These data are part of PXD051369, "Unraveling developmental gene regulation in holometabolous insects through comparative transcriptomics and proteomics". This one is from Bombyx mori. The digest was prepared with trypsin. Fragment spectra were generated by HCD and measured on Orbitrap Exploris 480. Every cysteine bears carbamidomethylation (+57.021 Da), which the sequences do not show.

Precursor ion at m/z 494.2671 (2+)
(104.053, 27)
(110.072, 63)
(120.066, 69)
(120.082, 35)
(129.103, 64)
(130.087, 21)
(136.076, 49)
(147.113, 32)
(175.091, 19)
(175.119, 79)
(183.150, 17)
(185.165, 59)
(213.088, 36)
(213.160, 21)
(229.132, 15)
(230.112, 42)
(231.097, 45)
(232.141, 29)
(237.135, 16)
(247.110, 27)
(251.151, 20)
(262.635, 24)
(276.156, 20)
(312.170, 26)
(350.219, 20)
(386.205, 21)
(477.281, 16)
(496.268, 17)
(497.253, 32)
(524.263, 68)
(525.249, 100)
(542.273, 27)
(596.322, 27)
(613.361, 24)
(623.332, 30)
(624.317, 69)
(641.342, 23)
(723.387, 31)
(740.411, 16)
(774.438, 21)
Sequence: QYLHVVQT
Confidence: 98%
Chemical formula: C45H70N12O13; Theoretical neutral mass: 986.5185 Da; Error: +1.1 ppm; Protein: Hemolymph protein 14 (HP14, I3WAD0); Species: Bombyx mori; Precursor neutral mass: 986.520 Da
Annotation:
immonium H: 110.07
y1: 120.07
immonium Y: 136.08
y2-H2O: 230.11
y2-NH3: 231.10
internal HV: 237.14
internal LH: 251.15
b4-H2O 2+: 262.64
b5-H2O 2+: 312.17
internal LHV: 350.22
b4-H2O: 524.26
b4-NH3: 525.25
b4: 542.27
b5-H2O: 623.33
b5-NH3: 624.32
b5: 641.34
b6-NH3: 723.39
b6: 740.41